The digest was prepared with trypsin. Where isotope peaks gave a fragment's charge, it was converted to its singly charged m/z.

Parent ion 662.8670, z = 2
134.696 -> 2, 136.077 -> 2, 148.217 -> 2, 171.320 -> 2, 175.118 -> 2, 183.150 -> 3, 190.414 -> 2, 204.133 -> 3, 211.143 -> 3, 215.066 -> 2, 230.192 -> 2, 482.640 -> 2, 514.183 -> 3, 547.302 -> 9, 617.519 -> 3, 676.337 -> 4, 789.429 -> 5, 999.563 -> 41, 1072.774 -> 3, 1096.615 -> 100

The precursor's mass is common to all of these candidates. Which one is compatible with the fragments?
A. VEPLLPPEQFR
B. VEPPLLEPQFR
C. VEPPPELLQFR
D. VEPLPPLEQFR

B fits best.

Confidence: confident
Marked peaks: 175.118 is y1; 183.150 is internal-PL-CO; 211.143 is internal-PL; 547.302 is y4; 676.337 is y5; 789.429 is y6; 999.563 is y8; 1096.615 is y9